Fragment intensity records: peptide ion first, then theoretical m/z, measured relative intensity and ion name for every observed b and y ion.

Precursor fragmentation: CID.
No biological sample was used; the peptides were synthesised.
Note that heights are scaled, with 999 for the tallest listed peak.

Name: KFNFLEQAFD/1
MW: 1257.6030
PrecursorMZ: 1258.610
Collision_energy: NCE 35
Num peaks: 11
390.214 10 b3
537.282 30 b4
650.366 120 b5
722.336 10 y6
779.409 290 b6
869.404 20 y7
907.467 260 b7
978.504 709 b8
983.447 30 y8
1125.573 999 b9
1130.515 20 y9

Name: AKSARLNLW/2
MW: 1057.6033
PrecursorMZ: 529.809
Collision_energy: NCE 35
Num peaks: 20
200.139 110 b2
205.097 320 y1
257.658 20 b5^2
287.171 40 b3
314.200 30 b6^2
318.181 210 y2
358.208 90 b4
371.222 150 b7^2
427.764 999 b8^2
430.243 30 y7^2
432.224 40 y3
494.290 130 y8^2
514.310 190 b5
545.308 30 y4
627.394 120 b6
701.409 140 y5
741.437 280 b7
772.446 440 y6
854.521 480 b8
859.478 400 y7

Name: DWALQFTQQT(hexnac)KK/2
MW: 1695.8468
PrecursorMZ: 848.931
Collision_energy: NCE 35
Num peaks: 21
275.208 110 y2
302.114 250 b2
373.151 609 b3
468.753 10 y6^2
486.235 420 b4
542.288 10 y7^2
579.335 50 y3
606.317 150 y8^2
614.293 160 b5
662.859 220 y9^2
698.378 230 y10^2
707.393 50 y4
761.362 350 b6
791.417 999 y11^2
862.409 180 b7
936.500 350 y6
990.468 240 b8
1083.568 500 y7
1118.526 200 b9
1211.627 480 y8
1324.711 150 y9

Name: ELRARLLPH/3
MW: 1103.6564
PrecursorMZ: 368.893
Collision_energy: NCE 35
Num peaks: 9
156.077 381 y1
235.640 79 b4^2
253.130 95 y2
313.690 174 b5^2
318.203 32 y5^2
353.722 508 y6^2
426.774 286 b7^2
475.301 999 b8^2
479.298 48 y4

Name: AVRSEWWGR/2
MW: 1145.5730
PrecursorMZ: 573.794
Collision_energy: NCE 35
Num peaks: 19
171.113 30 b2
175.119 110 y1
232.140 80 y2
272.148 30 b5^2
327.214 200 b3
365.188 20 b6^2
414.246 190 b4
418.220 210 y3
458.227 20 b7^2
486.738 30 b8^2
488.741 150 y7^2
538.275 110 y8^2
543.289 869 b5
604.299 999 y4
729.368 360 b6
733.342 220 y5
820.374 859 y6
915.447 420 b7
972.469 430 b8

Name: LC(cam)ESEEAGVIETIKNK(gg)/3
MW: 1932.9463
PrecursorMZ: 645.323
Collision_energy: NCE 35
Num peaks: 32
261.156 150 y1
274.122 120 b2
359.216 20 y5^2
375.199 120 y2
403.165 70 b3
423.738 40 y6^2
480.280 130 y7^2
490.197 30 b4
503.294 310 y3
529.814 30 y8^2
558.325 90 y9^2
593.843 90 y10^2
616.378 160 y4
619.239 140 b5
658.364 20 y11^2
717.425 300 y5
722.886 70 y12^2
748.282 30 b6
766.402 150 y13^2
780.385 40 b14^2
819.319 70 b7
830.923 999 y14^2
837.406 290 b15^2
846.468 340 y6
876.340 150 b8
910.938 210 y15^2
959.552 130 y7
975.409 310 b9
1058.620 10 y8
1088.493 50 b10
1115.642 20 y9
1217.535 20 b11